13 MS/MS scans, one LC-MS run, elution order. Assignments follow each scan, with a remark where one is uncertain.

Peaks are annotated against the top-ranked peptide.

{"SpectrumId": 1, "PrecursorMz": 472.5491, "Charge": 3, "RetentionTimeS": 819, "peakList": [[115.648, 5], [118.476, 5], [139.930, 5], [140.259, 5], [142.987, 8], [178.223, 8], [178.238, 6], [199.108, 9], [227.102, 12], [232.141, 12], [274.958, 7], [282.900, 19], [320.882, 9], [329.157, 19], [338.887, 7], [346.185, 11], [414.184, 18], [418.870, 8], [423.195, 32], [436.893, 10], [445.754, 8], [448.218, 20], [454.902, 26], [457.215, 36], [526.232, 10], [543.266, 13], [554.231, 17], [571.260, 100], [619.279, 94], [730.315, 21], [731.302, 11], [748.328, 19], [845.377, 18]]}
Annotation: 232.14 is y2 +GR, 448.22 is y4 +SE, 619.28 is y6 +GN, 748.33 is y7 +E, 845.38 is y8 +P, 423.20 is y8^2, 329.16 is b3 +RGD, 457.22 is b4 +Q, 571.26 is b5 +N, 730.32 is y7-H2O, 731.30 is y7-NH3, 414.18 is y8-H2O^2, 554.23 is b5-NH3, 543.27 is a5, 199.11 is internal-PE-CO, 227.10 is internal-PE
Peptide: RGDQNPEGNSEGR
Posterior probability: 0.99
Mass error: +4.9 ppm | Intensity explained: 74% | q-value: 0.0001 | Measured neutral mass: 1414.625 Da | Residues whose order the peaks leave open: R1-D3, G8-N9, S10-E11, G12-R13

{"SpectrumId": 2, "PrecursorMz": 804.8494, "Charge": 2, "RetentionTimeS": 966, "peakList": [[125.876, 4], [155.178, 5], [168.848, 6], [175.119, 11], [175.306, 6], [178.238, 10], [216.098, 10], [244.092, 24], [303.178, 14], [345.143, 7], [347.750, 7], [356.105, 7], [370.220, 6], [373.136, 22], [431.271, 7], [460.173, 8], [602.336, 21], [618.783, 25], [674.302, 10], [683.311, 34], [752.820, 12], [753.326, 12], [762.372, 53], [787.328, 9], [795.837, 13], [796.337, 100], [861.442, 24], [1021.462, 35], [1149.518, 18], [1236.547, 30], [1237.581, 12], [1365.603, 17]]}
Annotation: 175.12 is y1 +R, 303.18 is y2 +Q, 431.27 is y3 +K, 602.34 is y5 +GN, 762.37 is y6 +C[Carbamidomethyl], 861.44 is y7 +V, 1021.46 is y8 +C[Carbamidomethyl], 1149.52 is y9 +Q, 1236.55 is y10 +S, 618.78 is y10^2, 1365.60 is y11 +E, 683.31 is y11^2, 244.09 is b2 +NE, 373.14 is b3 +E, 460.17 is b4 +S, 674.30 is y11-H2O^2, 356.11 is b3-NH3, 216.10 is a2, 345.14 is a3, 795.84 is parent-H2O^2, 796.34 is parent-NH3^2
Peptide: NEESQC[Carbamidomethyl]VC[Carbamidomethyl]GNKQR
Posterior probability: 0.99
Mass error: +3.9 ppm | Intensity explained: 84% | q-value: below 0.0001 | Measured neutral mass: 1607.684 Da | Residues whose order the peaks leave open: N1-E2, G9-N10

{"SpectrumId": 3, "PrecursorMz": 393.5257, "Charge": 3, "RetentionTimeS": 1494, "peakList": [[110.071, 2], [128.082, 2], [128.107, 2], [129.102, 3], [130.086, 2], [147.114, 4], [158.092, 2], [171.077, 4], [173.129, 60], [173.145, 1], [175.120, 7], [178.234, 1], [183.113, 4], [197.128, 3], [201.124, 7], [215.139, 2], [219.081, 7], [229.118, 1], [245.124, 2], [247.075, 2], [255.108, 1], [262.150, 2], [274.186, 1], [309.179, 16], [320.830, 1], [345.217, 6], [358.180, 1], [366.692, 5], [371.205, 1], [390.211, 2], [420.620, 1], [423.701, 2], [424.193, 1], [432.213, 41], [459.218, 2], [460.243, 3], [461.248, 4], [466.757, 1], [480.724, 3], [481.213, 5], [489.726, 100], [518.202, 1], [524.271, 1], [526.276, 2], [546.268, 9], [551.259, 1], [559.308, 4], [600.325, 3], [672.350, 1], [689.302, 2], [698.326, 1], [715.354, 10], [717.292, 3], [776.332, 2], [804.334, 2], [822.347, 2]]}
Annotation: 175.12 is y1 +R, 262.15 is y2 +S, 390.21 is y3 +Q, 461.25 is y4 +A, 309.18 is y5^2 +R, 366.69 is y6^2 +D, 432.21 is y7^2 +M, 489.73 is y8^2 +D, 546.27 is y9^2 +L, 201.12 is b2 +SL, 459.22 is b8^2, 158.09 is y1-NH3, 245.12 is y2-NH3, 600.33 is y5-NH3, 715.35 is y6-NH3, 358.18 is y6-NH3^2, 423.70 is y7-NH3^2, 480.72 is y8-H2O^2, 481.21 is y8-NH3^2, 183.11 is b2-H2O, 173.13 is a2, 219.08 is internal-DM-CO, 229.12 is internal-LD, 247.08 is internal-DM, 518.20 is internal-DMDR
Peptide: SLDMDRAQSR
Posterior probability: 0.99
Mass error: +3.6 ppm | Intensity explained: 82% | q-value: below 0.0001 | Measured neutral mass: 1177.555 Da | Residues whose order the peaks leave open: none

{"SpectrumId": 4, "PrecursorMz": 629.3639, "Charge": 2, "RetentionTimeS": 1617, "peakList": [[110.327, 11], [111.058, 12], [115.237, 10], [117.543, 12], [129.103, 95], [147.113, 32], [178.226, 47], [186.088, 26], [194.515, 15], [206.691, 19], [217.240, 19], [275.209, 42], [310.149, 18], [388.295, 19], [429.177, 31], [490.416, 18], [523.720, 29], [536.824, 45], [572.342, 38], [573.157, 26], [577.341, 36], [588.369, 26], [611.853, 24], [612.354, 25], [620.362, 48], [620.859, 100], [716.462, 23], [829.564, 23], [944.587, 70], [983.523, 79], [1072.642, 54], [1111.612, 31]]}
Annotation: 147.11 is y1 +K, 275.21 is y2 +K, 388.30 is y3 +I, 588.37 is y5 +EA, 716.46 is y6 +K, 829.56 is y7 +L, 944.59 is y8 +D, 1072.64 is y9 +Q, 536.82 is y9^2, 572.34 is y10^2 +A, 186.09 is b2 +NA, 429.18 is b4 +QD, 983.52 is b9, 1111.61 is b10 +K, 129.10 is y1-H2O, 620.36 is parent-H2O^2, 620.86 is parent-NH3^2
Peptide: NAQDLKEAIKK
Posterior probability: 0.99
Mass error: +3.5 ppm | Intensity explained: 71% | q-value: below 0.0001 | Measured neutral mass: 1256.713 Da | Residues whose order the peaks leave open: E7-A8

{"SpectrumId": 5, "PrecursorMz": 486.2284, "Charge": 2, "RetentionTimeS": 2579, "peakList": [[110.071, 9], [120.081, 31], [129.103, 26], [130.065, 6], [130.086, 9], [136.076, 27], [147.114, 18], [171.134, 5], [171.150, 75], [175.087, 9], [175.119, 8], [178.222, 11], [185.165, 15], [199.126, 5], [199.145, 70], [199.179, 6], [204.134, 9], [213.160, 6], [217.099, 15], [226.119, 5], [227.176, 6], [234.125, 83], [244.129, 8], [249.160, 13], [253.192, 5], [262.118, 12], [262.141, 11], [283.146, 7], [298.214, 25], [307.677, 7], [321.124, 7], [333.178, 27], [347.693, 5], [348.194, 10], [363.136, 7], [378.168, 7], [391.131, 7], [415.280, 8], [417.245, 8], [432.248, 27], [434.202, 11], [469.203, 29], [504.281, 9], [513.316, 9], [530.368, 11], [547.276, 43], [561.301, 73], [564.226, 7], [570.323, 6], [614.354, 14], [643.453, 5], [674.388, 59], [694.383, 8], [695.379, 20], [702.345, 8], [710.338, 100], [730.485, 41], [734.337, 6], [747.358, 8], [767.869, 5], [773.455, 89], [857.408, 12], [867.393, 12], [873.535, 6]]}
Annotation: 147.11 is y1 +K, 262.14 is y2 +D, 333.18 is y3 +A, 432.25 is y4 +V, 547.28 is y5 +D, 710.34 is y6 +Y, 857.41 is y7 +F, 262.12 is b2 +NF, 129.10 is y1-H2O, 130.09 is y1-NH3, 244.13 is y2-H2O, 234.13 is a2, 378.17 is internal-YDV, 120.08 is immonium F, 136.08 is immonium Y
Peptide: NFYDVADK
Posterior probability: 0.99
Mass error: +2.7 ppm | Intensity explained: 35% | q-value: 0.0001 | Measured neutral mass: 970.442 Da | Residues whose order the peaks leave open: none

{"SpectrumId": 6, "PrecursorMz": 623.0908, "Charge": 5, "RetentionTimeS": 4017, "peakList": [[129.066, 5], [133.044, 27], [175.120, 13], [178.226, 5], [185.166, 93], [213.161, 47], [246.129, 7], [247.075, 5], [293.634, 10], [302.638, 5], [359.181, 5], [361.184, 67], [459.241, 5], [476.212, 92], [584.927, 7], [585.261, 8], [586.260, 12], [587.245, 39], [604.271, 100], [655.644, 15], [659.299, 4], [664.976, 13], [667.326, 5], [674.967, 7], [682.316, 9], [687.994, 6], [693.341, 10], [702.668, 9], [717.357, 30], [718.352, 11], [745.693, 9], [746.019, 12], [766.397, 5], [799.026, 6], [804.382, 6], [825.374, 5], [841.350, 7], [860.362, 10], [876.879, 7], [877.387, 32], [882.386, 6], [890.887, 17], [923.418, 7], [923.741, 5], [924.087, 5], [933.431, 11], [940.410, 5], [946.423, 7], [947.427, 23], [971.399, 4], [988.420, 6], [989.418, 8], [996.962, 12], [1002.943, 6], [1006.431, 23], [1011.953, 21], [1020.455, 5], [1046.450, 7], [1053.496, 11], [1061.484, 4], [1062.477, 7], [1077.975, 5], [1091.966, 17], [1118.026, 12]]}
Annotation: 175.12 is y1 +R, 361.18 is y3 +GE, 476.21 is y4 +D, 604.27 is y5 +Q, 302.64 is y5^2, 717.36 is y6 +L, 359.18 is y6^2, 877.39 is y7 +C[Carbamidomethyl], 1006.43 is y8 +E, 923.42 is y23^3, 213.16 is b2 +LV, 766.40 is b7, 947.43 is b16^2, 996.96 is b17^2 +V, 664.98 is b17^3, 1053.50 is b18^2 +L, 702.67 is b18^3, 1118.03 is b19^2 +E, 745.69 is b19^3, 799.03 is b20^3 +C[Carbamidomethyl], 586.26 is y5-H2O, 587.25 is y5-NH3, 293.63 is y5-H2O^2, 860.36 is y7-NH3, 988.42 is y8-H2O, 185.17 is a2, 247.08 is internal-MD, 133.04 is immonium C(cam)
Peptide: LVMDVAHIHEEC[Carbamidomethyl]C[Carbamidomethyl]KGNVLEC[Carbamidomethyl]LQDGER
Posterior probability: 0.90
Mass error: +4.3 ppm | Intensity explained: 72% | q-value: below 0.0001 | Measured neutral mass: 3110.418 Da | Residues whose order the peaks leave open: L1-V2, D4-H7, I8-N16, G24-E25

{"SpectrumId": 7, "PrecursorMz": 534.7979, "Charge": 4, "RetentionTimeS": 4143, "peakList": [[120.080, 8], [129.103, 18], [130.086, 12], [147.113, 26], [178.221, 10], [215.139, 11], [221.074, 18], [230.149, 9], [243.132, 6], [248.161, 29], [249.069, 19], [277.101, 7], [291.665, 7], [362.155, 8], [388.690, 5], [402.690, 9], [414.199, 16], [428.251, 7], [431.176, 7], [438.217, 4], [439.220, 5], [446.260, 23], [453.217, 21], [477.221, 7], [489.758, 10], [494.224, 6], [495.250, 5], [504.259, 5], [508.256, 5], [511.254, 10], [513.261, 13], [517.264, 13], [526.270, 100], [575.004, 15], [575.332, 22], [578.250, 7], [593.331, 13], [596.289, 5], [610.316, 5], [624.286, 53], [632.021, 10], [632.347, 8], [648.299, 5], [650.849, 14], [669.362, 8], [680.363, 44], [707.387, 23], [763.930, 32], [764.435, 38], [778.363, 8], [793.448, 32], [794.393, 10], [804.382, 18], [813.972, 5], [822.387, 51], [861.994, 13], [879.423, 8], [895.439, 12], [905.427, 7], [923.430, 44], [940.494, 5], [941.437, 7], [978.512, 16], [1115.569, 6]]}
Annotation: 147.11 is y1 +K, 978.51 is y8, 489.76 is y8^2, 1115.57 is y9 +H, 650.85 is y11^2 +GK, 707.39 is y12^2 +L, 763.93 is y13^2 +I, 861.99 is y15^2 +PV, 575.00 is y15^3, 632.02 is y17^3 +GN, 243.13 is b2 +LE, 414.20 is b4 +GN, 511.25 is b5 +P, 610.32 is b6 +V, 129.10 is y1-H2O, 130.09 is y1-NH3, 494.22 is b5-NH3, 215.14 is a2, 120.08 is immonium F, 764.44 is y13^2+i
Peptide: LEGNPVILGKHPNSFIC[Carbamidomethyl]LK
Posterior probability: 0.99
Mass error: +3.0 ppm | Intensity explained: 29% | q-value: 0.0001 | Measured neutral mass: 2135.162 Da | Residues whose order the peaks leave open: L1-E2, G3-N4, G9-K10, P12-L18

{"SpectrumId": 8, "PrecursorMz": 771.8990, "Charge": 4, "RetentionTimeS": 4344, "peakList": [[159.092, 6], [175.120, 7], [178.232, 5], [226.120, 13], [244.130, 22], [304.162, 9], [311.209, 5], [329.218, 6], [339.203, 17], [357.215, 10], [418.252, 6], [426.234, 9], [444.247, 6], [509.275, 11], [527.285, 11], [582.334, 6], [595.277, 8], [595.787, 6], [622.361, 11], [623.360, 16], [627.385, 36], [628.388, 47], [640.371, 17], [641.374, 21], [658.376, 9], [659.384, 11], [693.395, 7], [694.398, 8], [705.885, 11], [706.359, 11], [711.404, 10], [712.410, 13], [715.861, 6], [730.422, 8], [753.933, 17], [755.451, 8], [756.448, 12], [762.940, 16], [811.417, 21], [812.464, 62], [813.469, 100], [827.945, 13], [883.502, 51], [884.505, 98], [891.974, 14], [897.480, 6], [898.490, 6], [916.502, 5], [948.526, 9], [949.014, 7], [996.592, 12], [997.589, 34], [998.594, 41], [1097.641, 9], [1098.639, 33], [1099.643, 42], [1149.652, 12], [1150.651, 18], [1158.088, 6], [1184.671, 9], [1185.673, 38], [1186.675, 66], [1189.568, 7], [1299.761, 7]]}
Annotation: 705.89 is y13^2, 827.95 is y15^2 +LM, 891.97 is y16^2 +Q, 948.53 is y17^2 +I, 1189.57 is b11, 715.86 is b13^2 +IQ, 329.22 is y3-H2O, 159.09 is immonium W
Peptide: HLHAQALSDSEIQLMWQRPEAAAGPISK
Posterior probability: 0.60
Measured neutral mass: 3083.567 Da
Probable second peptide in the scan: AATLSTLAGQPLLER, charge 2, m/z 770.94; its peaks: 175.12 is y1, 244.13 is b3, 304.16 is y2, 357.22 is b4, 444.25 is b5, 627.39 is y5, 755.45 is y6, 812.46 is y7, 883.50 is y8, 996.59 is y9, 1097.64 is y10, 1184.67 is y11

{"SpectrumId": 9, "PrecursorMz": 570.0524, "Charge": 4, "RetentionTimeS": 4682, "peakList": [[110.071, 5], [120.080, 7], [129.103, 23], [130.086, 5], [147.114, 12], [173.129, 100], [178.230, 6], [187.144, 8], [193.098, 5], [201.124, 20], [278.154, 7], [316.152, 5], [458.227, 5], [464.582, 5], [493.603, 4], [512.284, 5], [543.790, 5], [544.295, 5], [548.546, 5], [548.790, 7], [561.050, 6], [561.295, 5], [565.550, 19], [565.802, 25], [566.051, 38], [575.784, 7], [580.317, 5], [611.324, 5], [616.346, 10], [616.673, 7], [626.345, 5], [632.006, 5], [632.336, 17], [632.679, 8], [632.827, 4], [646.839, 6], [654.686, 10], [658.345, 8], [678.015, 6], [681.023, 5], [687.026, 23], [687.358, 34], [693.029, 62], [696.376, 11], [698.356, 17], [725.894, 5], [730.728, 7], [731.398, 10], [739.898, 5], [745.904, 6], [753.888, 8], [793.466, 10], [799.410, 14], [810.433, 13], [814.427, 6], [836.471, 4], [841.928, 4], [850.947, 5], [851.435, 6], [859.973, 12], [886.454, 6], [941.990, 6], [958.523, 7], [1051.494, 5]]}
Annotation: 147.11 is y1 +K, 278.15 is y2 +M, 611.32 is y5 +FSV, 698.36 is y6 +S, 799.41 is y7 +T, 1051.49 is y9 +DH, 575.78 is y10^2 +V, 632.34 is y11^2 +I, 696.38 is y12^2 +K, 464.58 is y12^3, 753.89 is y13^2 +D, 810.43 is y14^2 +L, 859.97 is y15^2 +V, 616.35 is y16^3 +K, 654.69 is y17^3 +D, 693.03 is y18^3 +D, 730.73 is y19^3 +L, 201.12 is b2 +SL, 316.15 is b3 +D, 658.35 is b6 +DKV, 886.45 is b8 +LD, 739.90 is b13^2, 493.60 is b13^3, 129.10 is y1-H2O, 130.09 is y1-NH3, 941.99 is b17-H2O^2, 173.13 is a2, 565.55 is parent-H2O^4, 565.80 is parent-NH3^4, 458.23 is internal-DDKV, 110.07 is immonium H, 120.08 is immonium F, 566.05 is parent-NH3^4+i
Peptide: SLDDKVLDKIVDHTSFSVMK
Posterior probability: 0.99
Mass error: +3.6 ppm | Intensity explained: 69% | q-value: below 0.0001 | Measured neutral mass: 2276.180 Da | Residues whose order the peaks leave open: D12-H13, F16-V18

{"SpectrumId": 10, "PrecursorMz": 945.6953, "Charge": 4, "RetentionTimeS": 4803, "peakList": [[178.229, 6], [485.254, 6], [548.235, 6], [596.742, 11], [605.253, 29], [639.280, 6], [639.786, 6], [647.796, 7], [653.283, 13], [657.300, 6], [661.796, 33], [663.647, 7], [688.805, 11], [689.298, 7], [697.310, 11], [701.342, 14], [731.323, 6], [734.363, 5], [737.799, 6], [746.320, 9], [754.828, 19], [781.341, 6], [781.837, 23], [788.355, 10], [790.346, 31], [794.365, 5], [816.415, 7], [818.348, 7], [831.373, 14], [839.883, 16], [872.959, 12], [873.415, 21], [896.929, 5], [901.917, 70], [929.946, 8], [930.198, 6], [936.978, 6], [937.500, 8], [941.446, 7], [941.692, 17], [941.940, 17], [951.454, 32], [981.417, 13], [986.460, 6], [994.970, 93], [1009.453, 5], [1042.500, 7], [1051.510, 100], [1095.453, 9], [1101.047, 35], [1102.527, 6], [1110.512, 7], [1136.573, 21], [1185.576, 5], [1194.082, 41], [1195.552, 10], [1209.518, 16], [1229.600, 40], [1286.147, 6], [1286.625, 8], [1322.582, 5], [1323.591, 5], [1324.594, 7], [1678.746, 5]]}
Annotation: 485.25 is y3 +YFR, 657.30 is y5 +GD, 794.37 is y6 +H, 1009.45 is y9 +SGA, 1110.51 is y10 +T, 1324.59 is y12 +DV, 731.32 is y13^2 +H, 788.36 is y14^2 +N, 873.42 is y16^2 +GI, 901.92 is y17^2 +G, 951.45 is y18^2 +V, 994.97 is y19^2 +S, 663.65 is y19^3, 1051.51 is y20^2 +I, 701.34 is y20^3, 1101.05 is y21^2 +V, 734.36 is y21^3, 1136.57 is y22^2 +A, 1194.08 is y23^2 +D, 1229.60 is y24^2 +A, 1286.15 is y25^2 +L, 818.35 is b7, 981.42 is b8 +Y, 1095.45 is b9 +N, 548.24 is b9^2, 1209.52 is b10 +N, 605.25 is b10^2, 1322.58 is b11 +L, 661.80 is b11^2, 697.31 is b12^2 +A, 754.83 is b13^2 +D, 790.35 is b14^2 +A, 1678.75 is b15 +V, 839.88 is b15^2, 639.28 is y5-H2O, 986.46 is y19-NH3^2, 1042.50 is y20-H2O^2, 1185.58 is y23-NH3^2, 596.74 is b10-NH3^2, 653.28 is b11-NH3^2, 688.81 is b12-NH3^2, 746.32 is b13-NH3^2, 781.34 is b14-H2O^2, 781.84 is b14-NH3^2, 831.37 is b15-NH3^2, 941.45 is parent-NH3^4, 941.69 is parent-NH3^4+i, 941.94 is parent-NH3^4+2i, 1323.59 is b11+i
Peptide: GM[Oxidation]VRDENYNNLADAVISVGGINHDVTSGAHGDYFR
Posterior probability: 0.99
Mass error: +3.4 ppm | Intensity explained: 89% | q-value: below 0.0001 | Measured neutral mass: 3778.752 Da | Residues whose order the peaks leave open: G1-N7, G20-I21, D24-V25, S27-A29, G31-D32, Y33-R35

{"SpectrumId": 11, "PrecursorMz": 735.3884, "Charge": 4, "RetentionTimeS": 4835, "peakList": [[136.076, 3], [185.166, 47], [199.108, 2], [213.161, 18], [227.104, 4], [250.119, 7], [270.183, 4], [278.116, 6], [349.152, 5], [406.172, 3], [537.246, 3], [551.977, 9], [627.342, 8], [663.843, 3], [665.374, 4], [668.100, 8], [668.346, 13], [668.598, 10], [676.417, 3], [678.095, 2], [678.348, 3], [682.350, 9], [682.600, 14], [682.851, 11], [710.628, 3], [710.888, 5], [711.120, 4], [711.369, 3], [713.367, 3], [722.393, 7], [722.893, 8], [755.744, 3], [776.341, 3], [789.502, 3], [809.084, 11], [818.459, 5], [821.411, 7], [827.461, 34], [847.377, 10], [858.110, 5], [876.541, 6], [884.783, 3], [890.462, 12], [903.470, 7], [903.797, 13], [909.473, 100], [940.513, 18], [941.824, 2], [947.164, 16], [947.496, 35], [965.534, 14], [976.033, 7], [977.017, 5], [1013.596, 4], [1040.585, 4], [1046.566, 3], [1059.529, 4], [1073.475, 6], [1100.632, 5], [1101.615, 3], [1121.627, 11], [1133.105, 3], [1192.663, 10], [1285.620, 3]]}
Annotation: 676.42 is y5, 789.50 is y6 +I, 876.54 is y7 +S, 1013.60 is y8 +H, 1100.63 is y9 +S, 665.37 is y11^2 +TQ, 722.39 is y12^2 +N, 827.46 is y14^2 +PI, 551.98 is y14^3, 940.51 is y16^2 +PE, 627.34 is y16^3, 976.03 is y17^2 +A, 1133.11 is y20^2 +GEK, 755.74 is y20^3, 809.08 is y21^3 +C[Carbamidomethyl], 858.11 is y22^3 +F, 890.46 is y23^3 +P, 668.10 is y23^4, 909.47 is y24^3 +G, 682.35 is y24^4, 947.16 is y25^3 +L, 710.63 is y25^4, 213.16 is b2 +VL, 270.18 is b3 +G, 1059.53 is b10, 1285.62 is b12 +PE, 818.46 is y14-H2O^2, 682.85 is b13-H2O^2, 185.17 is a2, 199.11 is internal-PE-CO, 227.10 is internal-PE, 668.35 is y23^4+i, 668.60 is y23^4+2i, 682.60 is y24^4+i, 722.89 is y12^2+i, 947.50 is y25^3+i
Peptide: VLGPFC[Carbamidomethyl]GEKAPEPINTQSHSIQILFR
Posterior probability: 0.99
Mass error: +2.5 ppm | Intensity explained: 75% | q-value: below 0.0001 | Measured neutral mass: 2937.524 Da | Residues whose order the peaks leave open: G7-K9, P11-E12, P13-I14, T16-Q17, Q22-R26

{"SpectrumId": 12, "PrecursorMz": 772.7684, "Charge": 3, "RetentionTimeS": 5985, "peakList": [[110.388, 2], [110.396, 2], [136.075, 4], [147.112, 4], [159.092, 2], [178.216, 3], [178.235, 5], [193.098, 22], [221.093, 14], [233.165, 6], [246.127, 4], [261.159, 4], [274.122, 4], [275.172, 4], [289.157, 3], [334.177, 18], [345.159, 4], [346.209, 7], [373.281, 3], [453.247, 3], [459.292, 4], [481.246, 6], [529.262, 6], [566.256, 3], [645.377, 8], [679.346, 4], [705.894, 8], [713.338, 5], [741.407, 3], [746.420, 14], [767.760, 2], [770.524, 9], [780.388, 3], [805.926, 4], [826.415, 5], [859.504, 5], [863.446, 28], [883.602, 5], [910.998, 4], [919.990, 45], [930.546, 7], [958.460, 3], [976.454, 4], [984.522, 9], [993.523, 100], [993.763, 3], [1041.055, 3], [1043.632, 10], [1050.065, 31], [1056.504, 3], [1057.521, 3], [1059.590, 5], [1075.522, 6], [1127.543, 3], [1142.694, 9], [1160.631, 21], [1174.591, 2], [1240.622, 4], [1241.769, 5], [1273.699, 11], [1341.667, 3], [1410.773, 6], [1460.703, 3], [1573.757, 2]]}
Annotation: 147.11 is y1 +K, 373.28 is y3 +LL, 883.60 is y8, 1043.63 is y9 +C[Carbamidomethyl], 1142.69 is y10 +V, 1241.77 is y11 +V, 274.12 is b2 +C[Carbamidomethyl]L, 345.16 is b3 +A, 976.45 is b10, 1075.52 is b11 +V, 1174.59 is b12 +V, 1057.52 is b11-H2O, 246.13 is a2, 136.08 is immonium Y
Peptide: C[Carbamidomethyl]LAVGPGGYTVVVC[Carbamidomethyl]IGQIVLLK
Posterior probability: 0.90
Mass error: +3.8 ppm | Intensity explained: 12% | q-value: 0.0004 | Measured neutral mass: 2315.283 Da | Residues whose order the peaks leave open: C1-L2, V4-T10, I15-V19
Probable second peptide in the scan: GYIFIDEAHITEALTWLAQK, charge 3, m/z 773.74; its peaks: 221.09 is b2, 275.17 is y2, 334.18 is b3, 346.21 is y3, 459.29 is y4, 481.25 is b4, 746.42 is y6, 859.50 is y7, 1160.63 is y10, 1410.77 is y12, 1460.70 is b13

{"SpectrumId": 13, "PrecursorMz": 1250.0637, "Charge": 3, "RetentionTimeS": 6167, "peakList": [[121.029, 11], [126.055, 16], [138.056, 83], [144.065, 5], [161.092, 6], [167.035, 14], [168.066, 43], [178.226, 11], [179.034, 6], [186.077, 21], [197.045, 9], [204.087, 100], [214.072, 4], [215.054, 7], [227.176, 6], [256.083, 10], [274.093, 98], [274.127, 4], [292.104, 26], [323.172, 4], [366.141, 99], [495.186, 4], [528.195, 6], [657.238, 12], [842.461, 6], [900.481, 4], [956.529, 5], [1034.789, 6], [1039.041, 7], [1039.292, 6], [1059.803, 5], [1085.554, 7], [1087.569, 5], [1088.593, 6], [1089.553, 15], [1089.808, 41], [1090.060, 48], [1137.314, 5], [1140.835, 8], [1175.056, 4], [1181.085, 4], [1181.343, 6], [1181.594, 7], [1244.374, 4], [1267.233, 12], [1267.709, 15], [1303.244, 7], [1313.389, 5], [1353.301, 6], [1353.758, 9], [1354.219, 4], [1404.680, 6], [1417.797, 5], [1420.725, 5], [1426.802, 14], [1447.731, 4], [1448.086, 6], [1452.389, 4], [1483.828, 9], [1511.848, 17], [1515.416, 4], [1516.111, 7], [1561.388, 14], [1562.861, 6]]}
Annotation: 1088.59 is y10, 1267.23 is y23^2, 1426.80 is y26^2 +FTA, 1511.85 is y28^2 +GL, 1561.39 is y29^2 +V, 227.18 is b2 +LL, 1417.80 is b27^2, 1244.37 is parent-NH3^3
Peptide: LLLSTVVGLFTAPGLHLKQPFVQSLSSFAPITLPR
Posterior probability: 0.60
Measured neutral mass: 3747.169 Da

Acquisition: The digest was prepared with trypsin. How were the spectra acquired? On Orbitrap Fusion Lumos, using HCD.